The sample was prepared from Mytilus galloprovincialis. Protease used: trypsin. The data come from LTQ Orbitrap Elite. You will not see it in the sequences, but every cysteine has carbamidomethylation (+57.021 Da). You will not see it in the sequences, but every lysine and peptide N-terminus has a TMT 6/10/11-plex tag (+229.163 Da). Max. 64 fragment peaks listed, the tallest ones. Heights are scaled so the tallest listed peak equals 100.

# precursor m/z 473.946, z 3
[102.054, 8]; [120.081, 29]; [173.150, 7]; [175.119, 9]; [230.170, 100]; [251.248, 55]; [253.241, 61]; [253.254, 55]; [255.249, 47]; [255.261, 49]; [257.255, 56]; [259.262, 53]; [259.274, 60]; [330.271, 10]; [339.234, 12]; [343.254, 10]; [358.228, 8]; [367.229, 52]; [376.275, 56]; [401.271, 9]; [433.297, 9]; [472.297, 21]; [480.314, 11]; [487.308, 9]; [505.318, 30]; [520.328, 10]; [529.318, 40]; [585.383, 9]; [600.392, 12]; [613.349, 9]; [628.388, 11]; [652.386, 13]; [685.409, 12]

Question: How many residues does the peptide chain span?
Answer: A total of 10 residues.

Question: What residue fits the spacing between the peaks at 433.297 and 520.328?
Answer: The residue matching the gap of 87.031 is serine (S), residue mass 87.032.

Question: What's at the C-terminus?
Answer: It is lysine (K).

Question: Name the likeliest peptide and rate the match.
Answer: {"IEGVGSQSGK": "near certain, 99%"}

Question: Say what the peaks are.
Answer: [(230.170, "cleaved tag"), (376.275, "y1"), (529.318, "b3"), (472.297, "b2"), (685.409, "b5"), (600.392, "a4"), (628.388, "b4"), (520.328, "y3"), (343.254, "b1"), (433.297, "y2"), (102.054, "E immonium")]